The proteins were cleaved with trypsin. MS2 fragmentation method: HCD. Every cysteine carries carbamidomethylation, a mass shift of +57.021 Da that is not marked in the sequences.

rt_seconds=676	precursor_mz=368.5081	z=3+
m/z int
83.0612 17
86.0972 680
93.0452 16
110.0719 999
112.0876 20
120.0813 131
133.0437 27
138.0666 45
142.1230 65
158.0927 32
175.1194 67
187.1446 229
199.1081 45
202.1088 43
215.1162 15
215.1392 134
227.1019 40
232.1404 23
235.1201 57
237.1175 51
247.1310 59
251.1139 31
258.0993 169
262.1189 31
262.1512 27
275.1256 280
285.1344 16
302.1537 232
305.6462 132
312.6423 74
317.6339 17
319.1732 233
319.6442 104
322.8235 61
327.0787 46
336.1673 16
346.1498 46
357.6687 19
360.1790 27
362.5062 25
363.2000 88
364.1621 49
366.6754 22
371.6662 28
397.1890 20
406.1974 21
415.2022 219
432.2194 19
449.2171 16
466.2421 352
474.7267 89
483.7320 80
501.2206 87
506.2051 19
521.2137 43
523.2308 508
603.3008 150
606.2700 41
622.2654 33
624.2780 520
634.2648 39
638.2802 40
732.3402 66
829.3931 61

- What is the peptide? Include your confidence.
  HHPEHFSGR
Assignment confidence: high

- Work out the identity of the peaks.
  110.0719 (Imm-H) | 466.2421 (y4) | 275.1256 (b2) | 319.1732 (y3) | 302.1537 (y5^2) | 415.2022 (y7^2) | 603.3008 (y5) | 120.0813 (Imm-F) | 319.6442 (b5^2) | 474.7267 (y8-18^2) | 501.2206 (b4) | 483.7320 (y8^2) | 175.1194 (y1) | 732.3402 (y6) | 829.3931 (y7) | 322.8235 (y8^3) | 247.1310 (a2) | 235.1201 (internal HP) | 364.1621 (internal HPE) | 346.1498 (internal HPE-18) | 199.1081 (internal PE-28) | 138.0666 (b2^2) | 227.1019 (internal PE) | 638.2802 (b5) | 158.0927 (y1-17) | 251.1139 (b4^2) | 362.5062 (parent-18^3) | 232.1404 (y2) | 366.6754 (y6^2) | 406.1974 (y7-18^2) | 112.0876 (Imm-R-17) | 357.6687 (y6-18^2) | 285.1344 (internal HF) | 449.2171 (y4-17) | 215.1162 (y2-17)